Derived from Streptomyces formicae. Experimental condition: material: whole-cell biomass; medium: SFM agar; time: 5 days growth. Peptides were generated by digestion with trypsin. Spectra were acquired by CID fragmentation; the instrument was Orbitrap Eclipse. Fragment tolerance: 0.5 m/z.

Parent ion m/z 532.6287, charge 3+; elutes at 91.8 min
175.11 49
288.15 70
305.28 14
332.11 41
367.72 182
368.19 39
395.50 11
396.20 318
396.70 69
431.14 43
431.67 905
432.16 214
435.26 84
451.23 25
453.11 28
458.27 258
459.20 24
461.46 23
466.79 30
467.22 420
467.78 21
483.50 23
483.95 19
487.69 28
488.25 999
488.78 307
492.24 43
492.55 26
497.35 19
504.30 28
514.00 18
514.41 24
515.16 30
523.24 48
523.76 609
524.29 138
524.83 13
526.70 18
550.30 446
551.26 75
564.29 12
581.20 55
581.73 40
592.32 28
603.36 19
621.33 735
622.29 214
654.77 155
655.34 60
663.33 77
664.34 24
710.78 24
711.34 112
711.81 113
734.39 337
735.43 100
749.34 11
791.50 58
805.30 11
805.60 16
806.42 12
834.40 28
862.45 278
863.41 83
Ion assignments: 175.11 [y(1)], 288.15 [y(2)], 367.72 [y(6) 2+], 396.20 [b(6) 2+], 431.67 [y(8) 2+ or b(7) 2+], 435.26 [y(3)], 458.27 [y(9)-H2O 2+], 467.22 [y(9) 2+], 488.25 [b(8) 2+], 523.76 [b(9) 2+], 550.30 [y(4)], 592.32 [b(3)], 621.33 [y(5)], 622.29 [y(5) iso1], 654.77 [b(11) 2+], 663.33 [b(4)], 664.34 [b(4) iso1], 711.81 [b(12) 2+], 734.39 [y(6) or b(5)], 791.50 [b(6)], 862.45 [y(8) or b(7)]
Peptide matches:
1. (tmtpro)-TADAAGALADFLR: confident
Mods: a TMTpro tag on the N-terminus
Monoisotopic mass: 1594.8640 Da
Error: +0.2 ppm
Share of listed intensity explained: 76%
Cleavages seen: 9 of 12
Source protein: Aminoglycoside phosphotransferase (KY5_6415c, A0A291QJ02)
Location: 111-123
Species: Streptomyces formicae
Neutral mass: 1594.864 Da
Stretches of unproven order: T1-D3, A5-G6